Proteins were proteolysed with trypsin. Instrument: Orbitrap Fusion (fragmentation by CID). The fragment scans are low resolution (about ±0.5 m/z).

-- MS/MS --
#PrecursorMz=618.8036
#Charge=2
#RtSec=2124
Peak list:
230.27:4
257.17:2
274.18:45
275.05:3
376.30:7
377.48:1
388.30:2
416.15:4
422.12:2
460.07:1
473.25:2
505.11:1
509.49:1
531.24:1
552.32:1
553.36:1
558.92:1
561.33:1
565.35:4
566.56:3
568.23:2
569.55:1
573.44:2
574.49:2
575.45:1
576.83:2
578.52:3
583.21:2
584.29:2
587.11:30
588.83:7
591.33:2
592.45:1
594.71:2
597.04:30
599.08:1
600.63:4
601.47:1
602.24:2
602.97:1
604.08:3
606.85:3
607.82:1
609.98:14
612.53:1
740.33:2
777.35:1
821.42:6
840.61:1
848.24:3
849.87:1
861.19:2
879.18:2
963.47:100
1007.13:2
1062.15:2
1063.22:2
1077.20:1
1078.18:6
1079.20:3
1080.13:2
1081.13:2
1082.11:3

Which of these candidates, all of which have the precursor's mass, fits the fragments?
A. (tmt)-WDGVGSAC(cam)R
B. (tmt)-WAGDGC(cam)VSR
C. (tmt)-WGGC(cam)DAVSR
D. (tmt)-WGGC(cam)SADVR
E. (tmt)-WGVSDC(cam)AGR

(tmt)-WGGC(cam)SADVR, choice D. Matched b and y fragment ions: 4 for A, 4 for B, 5 for C, 10 for D and 5 for E.

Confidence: high, 95%
Assignments: 274.18 -> y2, 821.42 -> y8, 416.15 -> b1, 848.24 -> b6, 963.47 -> b7, 257.17 -> y2-NH3, 609.98 -> precursor-H2O++